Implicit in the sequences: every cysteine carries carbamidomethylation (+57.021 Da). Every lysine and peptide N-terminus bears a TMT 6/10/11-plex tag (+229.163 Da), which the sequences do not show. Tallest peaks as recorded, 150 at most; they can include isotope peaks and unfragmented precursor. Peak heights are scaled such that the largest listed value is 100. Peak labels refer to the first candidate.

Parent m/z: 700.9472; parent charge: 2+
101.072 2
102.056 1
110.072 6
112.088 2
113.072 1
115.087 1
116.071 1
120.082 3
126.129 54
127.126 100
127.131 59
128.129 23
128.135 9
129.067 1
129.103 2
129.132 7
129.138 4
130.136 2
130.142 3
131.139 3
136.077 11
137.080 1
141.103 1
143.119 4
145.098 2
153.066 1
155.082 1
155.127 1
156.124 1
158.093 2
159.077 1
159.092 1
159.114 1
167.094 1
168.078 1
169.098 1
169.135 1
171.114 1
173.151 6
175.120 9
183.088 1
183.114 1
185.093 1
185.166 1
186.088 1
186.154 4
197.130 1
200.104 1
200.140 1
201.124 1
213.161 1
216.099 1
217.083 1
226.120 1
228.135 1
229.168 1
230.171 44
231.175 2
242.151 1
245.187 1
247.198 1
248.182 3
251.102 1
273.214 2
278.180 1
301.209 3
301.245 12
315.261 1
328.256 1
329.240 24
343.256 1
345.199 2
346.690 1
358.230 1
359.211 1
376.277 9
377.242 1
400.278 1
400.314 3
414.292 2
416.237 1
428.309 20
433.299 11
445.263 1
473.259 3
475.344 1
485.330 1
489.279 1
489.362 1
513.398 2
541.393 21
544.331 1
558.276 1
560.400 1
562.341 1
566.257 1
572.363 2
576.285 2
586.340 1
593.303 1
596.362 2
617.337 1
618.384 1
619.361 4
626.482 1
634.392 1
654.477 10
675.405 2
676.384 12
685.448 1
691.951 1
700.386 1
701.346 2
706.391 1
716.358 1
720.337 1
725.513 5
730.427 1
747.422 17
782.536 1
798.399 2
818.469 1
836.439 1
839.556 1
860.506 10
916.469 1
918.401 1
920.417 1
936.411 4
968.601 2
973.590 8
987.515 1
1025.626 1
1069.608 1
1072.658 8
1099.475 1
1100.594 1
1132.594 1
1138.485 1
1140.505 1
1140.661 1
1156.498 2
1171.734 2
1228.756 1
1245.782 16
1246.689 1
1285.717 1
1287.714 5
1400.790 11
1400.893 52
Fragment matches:
m/z 376.277: y1+
m/z 433.299: y2+
m/z 562.341: y3+
m/z 619.361: y4+
m/z 676.384: y5+
m/z 747.422: y6+
m/z 860.506: y7+
m/z 973.590: y8+
m/z 1072.658: y9+
m/z 329.240: b1+
m/z 428.309: b2+
m/z 541.393: b3+
m/z 654.477: b4+
m/z 725.513: b5+
m/z 782.536: b6+
m/z 839.556: b7+
m/z 968.601: b8+
m/z 1025.626: b9+
m/z 544.331: y3-H2O+
m/z 301.245: a1+
m/z 400.314: a2+
m/z 513.398: a3+
m/z 626.482: a4+
m/z 691.951: precursor-H2O++
m/z 1400.893: precursor+
m/z 101.072: internal AG-CO
m/z 129.067: internal AG
m/z 185.166: internal VL-CO
m/z 186.088: internal AGG
m/z 213.161: internal VL
m/z 242.151: internal IAG
m/z 102.056: imm(E)
m/z 230.171: whole tag
m/z 126.129: reporter ion
m/z 127.126: reporter ion
m/z 127.131: reporter ion
m/z 128.129: reporter ion
m/z 128.135: reporter ion
m/z 129.132: reporter ion
m/z 129.138: reporter ion
m/z 130.136: reporter ion
m/z 130.142: reporter ion
m/z 131.139: reporter ion
m/z 231.175: whole tag M+1
Potential peptides:
  VVLIAGGEGK (near certain, 99%)
Mods: only the fixed ones; Precursor mass error: -0.4 ppm; Protein match: UDP-N-acetylmuramoylalanine--D-glutamate ligase (murD, Q0K6M2); Taxon: Cupriavidus necator; Order not fixed by the main ion series: none

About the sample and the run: The sample is from Cupriavidus necator H16. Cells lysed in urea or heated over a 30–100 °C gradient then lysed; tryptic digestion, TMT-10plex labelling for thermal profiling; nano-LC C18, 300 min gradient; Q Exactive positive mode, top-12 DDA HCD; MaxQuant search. Proteolysis: trypsin. MS instrument: Q Exactive. Fragment m/z values are singly charged equivalents where a charge could be assigned, and as recorded otherwise.